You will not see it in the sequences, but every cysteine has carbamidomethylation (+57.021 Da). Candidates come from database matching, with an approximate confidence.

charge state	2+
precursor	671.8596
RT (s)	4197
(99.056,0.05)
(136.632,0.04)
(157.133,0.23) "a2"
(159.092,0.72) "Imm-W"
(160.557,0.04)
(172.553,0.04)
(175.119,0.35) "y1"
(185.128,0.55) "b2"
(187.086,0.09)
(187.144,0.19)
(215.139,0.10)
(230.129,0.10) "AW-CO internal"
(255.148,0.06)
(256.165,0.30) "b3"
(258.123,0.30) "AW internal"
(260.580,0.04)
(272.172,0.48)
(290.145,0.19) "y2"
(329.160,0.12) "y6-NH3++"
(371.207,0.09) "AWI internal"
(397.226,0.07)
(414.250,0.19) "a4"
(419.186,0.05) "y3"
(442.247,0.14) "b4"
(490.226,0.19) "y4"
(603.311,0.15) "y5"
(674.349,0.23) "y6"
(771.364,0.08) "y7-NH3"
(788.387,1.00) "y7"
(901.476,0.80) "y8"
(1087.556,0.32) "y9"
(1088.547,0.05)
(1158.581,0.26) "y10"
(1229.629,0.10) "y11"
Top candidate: LAAWINALAEDR (confidence 99%)
Formula: C60H95N17O18 | Precursor error: +0.4 ppm | Bonds covered: 11 of 11 | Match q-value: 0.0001 | Source protein: Aspergillus nuclease S(1) (ASPBRDRAFT_167619, A0A1L9V2S2) | Protein's organism: Aspergillus brasiliensis

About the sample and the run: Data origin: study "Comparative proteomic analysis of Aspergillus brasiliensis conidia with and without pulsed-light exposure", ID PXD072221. Biological source: Aspergillus brasiliensis CBS 101740. Sample conditions: strain: CBS 101740; material: conidia; treatment: pulsed light; dose: 1.24 J/cm2. The digestion used trypsin. Measurements were performed with Q Exactive HF as the instrument.